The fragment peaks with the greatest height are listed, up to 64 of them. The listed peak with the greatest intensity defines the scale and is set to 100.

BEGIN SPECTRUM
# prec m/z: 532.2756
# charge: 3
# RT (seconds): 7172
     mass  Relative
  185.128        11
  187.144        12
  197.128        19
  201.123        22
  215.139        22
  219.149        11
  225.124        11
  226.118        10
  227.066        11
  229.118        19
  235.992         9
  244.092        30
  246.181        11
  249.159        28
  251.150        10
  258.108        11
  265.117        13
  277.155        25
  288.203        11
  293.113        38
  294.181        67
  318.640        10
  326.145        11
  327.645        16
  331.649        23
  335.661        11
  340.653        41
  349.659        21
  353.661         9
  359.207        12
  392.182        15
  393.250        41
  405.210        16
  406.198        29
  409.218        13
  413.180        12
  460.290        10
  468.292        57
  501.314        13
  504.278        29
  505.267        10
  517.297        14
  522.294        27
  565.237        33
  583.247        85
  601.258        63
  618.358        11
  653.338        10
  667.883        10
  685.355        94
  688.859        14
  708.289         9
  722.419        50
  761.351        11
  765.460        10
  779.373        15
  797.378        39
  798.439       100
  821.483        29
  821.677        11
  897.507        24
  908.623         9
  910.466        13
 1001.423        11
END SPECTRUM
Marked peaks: 197.128 y3++; 201.123 internal EV-CO; 229.118 internal EV; 265.117 internal YE-CO; 277.155 y2-NH3+; 293.113 internal YE; 294.181 y2+; 326.145 b3+; 340.653 b7-H2O++; 349.659 b7++; 392.182 internal YEV; 393.250 y3+; 406.198 internal LYE; 413.180 b4+; 504.278 y4-H2O+; 505.267 y4-NH3+; 522.294 y4+; 583.247 b6-H2O+; 601.258 b6+; 685.355 y5+; 779.373 b8-H2O+; 797.378 b8+; 798.439 y6+; 897.507 y7+; 910.466 b9+
ID: TSHSTSPVLYEVFK - 99%
PTMs: none
Calculated monoisotopic mass: 1593.8039 Da
Mass error: +0.7 ppm
Explained intensity: 59%
Backbone bonds with an ion: 9 of 13
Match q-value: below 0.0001
Neutral mass: 1593.805 Da
Order taken from the database: T1-H3, T5-S6, F13-K14

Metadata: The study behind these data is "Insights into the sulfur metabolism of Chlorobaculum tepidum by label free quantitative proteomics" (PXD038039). The biological source of the sample is Chlorobaculum tepidum TLS. The sample: material: whole cell lysate; time: 20 hours post incubation. Proteins were digested with trypsin. Acquired with HCD fragmentation.